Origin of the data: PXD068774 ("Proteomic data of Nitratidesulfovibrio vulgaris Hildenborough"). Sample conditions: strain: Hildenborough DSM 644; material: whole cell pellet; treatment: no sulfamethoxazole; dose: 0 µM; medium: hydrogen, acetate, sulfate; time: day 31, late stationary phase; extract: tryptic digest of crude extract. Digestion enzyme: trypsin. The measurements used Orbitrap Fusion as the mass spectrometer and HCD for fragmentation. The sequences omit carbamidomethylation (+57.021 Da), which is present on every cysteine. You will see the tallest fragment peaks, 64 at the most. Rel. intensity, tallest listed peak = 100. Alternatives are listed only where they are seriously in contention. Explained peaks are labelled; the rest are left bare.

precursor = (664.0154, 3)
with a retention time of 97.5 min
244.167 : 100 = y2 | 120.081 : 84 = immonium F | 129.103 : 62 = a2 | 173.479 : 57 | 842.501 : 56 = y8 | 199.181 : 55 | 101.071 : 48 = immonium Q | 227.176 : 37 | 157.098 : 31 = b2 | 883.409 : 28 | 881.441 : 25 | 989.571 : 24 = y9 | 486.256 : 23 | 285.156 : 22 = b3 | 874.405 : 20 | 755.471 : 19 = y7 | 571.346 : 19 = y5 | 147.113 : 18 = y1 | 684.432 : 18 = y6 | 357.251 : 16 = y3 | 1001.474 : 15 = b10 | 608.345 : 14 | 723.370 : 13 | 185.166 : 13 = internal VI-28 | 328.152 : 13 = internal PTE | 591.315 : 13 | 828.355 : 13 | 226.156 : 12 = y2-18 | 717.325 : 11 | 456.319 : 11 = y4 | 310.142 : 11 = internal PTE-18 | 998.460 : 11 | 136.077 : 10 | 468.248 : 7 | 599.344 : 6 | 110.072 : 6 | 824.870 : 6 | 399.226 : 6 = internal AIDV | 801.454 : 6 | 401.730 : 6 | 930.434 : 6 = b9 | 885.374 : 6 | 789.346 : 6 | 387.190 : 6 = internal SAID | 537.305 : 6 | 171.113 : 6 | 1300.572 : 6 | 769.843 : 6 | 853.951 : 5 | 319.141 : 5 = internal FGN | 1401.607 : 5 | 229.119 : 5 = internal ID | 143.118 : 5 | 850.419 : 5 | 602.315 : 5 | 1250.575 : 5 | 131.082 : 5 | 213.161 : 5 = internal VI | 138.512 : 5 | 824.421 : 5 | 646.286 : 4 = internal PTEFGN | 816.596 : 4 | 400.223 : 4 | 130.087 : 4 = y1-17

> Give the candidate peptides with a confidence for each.
GVQPTEFGNAFSAIDVIPK, almost certain, 99%

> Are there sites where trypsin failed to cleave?
No missed cleavages.

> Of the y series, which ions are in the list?
y1, y2, y3, y4, y5, y6, y7, y8 and y9.

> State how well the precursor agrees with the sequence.
Theoretical m/z = 664.0142, thus error = +1.8 ppm.